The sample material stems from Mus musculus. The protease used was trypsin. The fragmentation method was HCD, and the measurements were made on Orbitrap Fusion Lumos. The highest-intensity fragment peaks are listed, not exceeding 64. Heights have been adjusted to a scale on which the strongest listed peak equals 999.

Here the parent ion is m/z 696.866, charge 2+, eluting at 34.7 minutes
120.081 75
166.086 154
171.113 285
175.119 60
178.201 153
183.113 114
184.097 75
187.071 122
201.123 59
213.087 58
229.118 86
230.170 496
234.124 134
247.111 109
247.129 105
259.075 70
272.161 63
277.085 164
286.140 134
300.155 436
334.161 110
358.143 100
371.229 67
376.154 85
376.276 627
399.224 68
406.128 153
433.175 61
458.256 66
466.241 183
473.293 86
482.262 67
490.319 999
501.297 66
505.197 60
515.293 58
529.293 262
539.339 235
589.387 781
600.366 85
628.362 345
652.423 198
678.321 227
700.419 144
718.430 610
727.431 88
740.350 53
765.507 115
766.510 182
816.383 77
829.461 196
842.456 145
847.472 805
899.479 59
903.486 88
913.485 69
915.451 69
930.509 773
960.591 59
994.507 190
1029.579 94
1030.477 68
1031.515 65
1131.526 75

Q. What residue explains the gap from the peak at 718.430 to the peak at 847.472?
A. It works out to 129.042, which fits glutamate (E) (residue mass 129.043).

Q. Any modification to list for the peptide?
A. Yes: oxidation on M5 and a TMT 6/10/11-plex tag on K10.

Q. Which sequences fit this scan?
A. LGEVM[Oxidation]EEVNK[TMT6plex]
Chance of being right: 99%
Alternatives: -

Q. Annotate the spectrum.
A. 376.28: y1 | 490.32: y2 | 589.39: y3 | 718.43: y4 | 847.47: y5 | 994.51: y6 | 171.11: b2 | 300.16: b3 | 399.22: b4 | 473.29: y2-NH3 | 700.42: y4-H2O | 829.46: y5-H2O | 930.51: y6-CH4SO | 1029.58: y7-CH4SO | 482.26: b5-CH4SO | 740.35: b7-CH4SO | 272.16: a3 | 371.23: a4 | 187.07: internal-GE | 201.12: internal-EV-CO | 229.12: internal-EV | 247.11: internal-VM[Oxidation] | 259.08: internal-M[Oxidation]E-H2O | 277.09: internal-M[Oxidation]E | 286.14: internal-GEV | 358.14: internal-EVM[Oxidation]-H2O | 376.15: internal-EVM[Oxidation] | 406.13: internal-M[Oxidation]EE | 433.18: internal-GEVM[Oxidation] | 505.20: internal-EVM[Oxidation]E | 230.17: whole tag

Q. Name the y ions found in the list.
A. y1, y2, y3, y4, y5 and y6.